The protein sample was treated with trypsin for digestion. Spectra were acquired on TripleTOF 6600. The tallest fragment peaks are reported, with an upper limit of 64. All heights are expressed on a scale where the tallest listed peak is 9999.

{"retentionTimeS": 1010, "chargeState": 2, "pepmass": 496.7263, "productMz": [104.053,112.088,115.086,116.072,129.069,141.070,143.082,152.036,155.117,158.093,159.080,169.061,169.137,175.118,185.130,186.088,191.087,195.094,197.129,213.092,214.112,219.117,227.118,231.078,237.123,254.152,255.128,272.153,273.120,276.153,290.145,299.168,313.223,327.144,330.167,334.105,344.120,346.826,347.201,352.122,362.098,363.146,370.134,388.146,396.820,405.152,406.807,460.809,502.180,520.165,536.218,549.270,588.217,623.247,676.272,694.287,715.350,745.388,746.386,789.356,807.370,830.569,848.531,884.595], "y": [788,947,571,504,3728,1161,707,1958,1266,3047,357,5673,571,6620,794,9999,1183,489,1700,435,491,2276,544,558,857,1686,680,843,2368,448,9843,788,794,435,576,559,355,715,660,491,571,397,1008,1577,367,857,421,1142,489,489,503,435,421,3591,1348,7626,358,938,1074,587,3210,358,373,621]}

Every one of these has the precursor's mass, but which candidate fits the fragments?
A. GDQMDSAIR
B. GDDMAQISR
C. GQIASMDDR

C fits best.

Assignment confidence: confident, 99%
Peaks accounted for: 186.09 = b2, 290.15 = y2, 694.29 = y6, 175.12 = y1, 169.06 = b2-NH3, 623.25 = y5, 807.37 = y7, 158.09 = a2, 273.12 = y2-NH3, 388.15 = y3-NH3, 676.27 = y6-H2O, 112.09 = imm. R-NH3, 185.13 = IA internal, 104.05 = imm. M, 299.17 = b3, 789.36 = y7-H2O, 536.22 = y4